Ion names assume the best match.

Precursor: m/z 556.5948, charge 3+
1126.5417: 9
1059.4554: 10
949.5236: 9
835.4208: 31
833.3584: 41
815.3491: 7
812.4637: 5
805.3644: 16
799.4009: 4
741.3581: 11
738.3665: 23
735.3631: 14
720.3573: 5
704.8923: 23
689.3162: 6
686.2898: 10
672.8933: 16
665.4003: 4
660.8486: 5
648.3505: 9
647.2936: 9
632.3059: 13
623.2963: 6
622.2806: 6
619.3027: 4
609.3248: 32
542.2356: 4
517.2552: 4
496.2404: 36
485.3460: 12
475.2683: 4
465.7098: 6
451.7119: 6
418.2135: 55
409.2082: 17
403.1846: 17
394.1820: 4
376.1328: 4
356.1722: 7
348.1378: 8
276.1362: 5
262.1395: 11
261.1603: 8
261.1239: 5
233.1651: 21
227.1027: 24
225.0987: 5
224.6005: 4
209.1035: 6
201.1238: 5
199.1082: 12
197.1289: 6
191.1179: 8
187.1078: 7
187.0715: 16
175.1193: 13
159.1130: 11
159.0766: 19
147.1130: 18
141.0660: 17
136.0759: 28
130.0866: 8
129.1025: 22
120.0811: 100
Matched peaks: y1 = 147.11, y2 = 262.14, y3 = 409.21, y4 = 496.24, y5 = 609.32, y6 = 738.37, y7 = 835.42, y7++ = 418.21, y10 = 1126.54, y11++ = 632.31, y13++ = 741.36, b2 = 187.07, b5 = 542.24, b7 = 686.29, b8 = 833.36, b9++ = 465.71, b10 = 1059.46, y1-H2O = 129.10, y1-NH3 = 130.09, y6-H2O = 720.36, y11-H2O++ = 623.30, b8-H2O = 815.35, a2 = 159.08, a8 = 805.36, int PE-CO = 199.11, int IS = 201.12, int AH = 209.10, int HS = 225.10, int PE = 227.10, int FAH = 356.17, int PEISFD = 689.32, imm(F) = 120.08
Potential peptides: {"GEFAHSGFPEISFDK": "99%"}
Modified residues: none
Molecular formula: C77H106N18O24
Precursor mass error: -0.1 ppm
Matched intensity: 66%
Bonds covered: 11 of 14
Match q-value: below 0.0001
Protein's organism: Drosophila melanogaster
Neutral mass: 1666.763 Da

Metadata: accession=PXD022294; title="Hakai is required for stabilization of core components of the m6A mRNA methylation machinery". The sample was taken from Drosophila melanogaster. The sample: strain: S2R+; material: cells; genotype: control knockdown (lacZ dsRNA). Proteins were proteolysed with trypsin. Instrument: Q Exactive Plus, HCD.